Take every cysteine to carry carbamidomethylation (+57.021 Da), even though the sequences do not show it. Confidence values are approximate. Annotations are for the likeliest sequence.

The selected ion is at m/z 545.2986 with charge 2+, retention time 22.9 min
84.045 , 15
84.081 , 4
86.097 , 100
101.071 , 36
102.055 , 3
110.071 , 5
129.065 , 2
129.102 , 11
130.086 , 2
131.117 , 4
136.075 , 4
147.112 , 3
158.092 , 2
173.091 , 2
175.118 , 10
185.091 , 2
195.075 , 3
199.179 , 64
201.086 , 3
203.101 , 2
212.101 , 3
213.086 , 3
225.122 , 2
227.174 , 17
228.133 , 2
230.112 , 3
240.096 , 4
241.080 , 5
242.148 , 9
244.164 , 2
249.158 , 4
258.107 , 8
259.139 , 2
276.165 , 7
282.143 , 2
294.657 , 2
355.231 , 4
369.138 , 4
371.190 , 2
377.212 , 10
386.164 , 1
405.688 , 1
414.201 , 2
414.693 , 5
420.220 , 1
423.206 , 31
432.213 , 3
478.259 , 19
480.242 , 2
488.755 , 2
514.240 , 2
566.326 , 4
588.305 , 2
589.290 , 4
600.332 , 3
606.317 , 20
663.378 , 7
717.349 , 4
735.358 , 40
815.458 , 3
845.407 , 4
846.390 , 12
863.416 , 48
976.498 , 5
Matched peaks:
86.10,imm(L/I)
199.18,a2
863.42,y7
735.36,y6
101.07,imm(Q)
423.21,y7-18(2+)
606.32,y5
478.26,y4
227.17,b2
84.05,imm(E-18)
846.39,y7-17
377.21,y3
175.12,y1
242.15,int LQ
258.11,int QE
276.17,y2
976.50,y8
355.23,b3
845.41,y7-18
240.10,int QE-18
589.29,y5-17
717.35,y6-18
230.11,int QT
102.06,imm(E)
432.21,y7(2+)
212.10,int QT-18
294.66,y5-18(2+)
185.09,int TT-18
488.76,y8(2+)
203.10,int TT
259.14,y2-17
371.19,int LQE
480.24,y8-17(2+)
588.31,y5-18
158.09,y1-17
386.16,int QEQ
Hits:
1. LLQEQTTTR | confident
Mods: none
Elemental formula: C45H80N14O17
Calculated monoisotopic mass: 1088.5826 Da
Share of listed intensity explained: 84%
Protein match: Keratin, type II cytoskeletal 8-like (LOC115583920, A0A671XHD7)
Location: 194-202
Protein's organism: Sparus aurata
Measured neutral mass: 1088.583 Da

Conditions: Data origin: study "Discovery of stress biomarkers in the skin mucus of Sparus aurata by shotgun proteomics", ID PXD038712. Species sampled: Sparus aurata. Sample conditions: material: skin mucus; treatment: hypoxia. Cleaved with trypsin. Acquisition instrument: Q Exactive.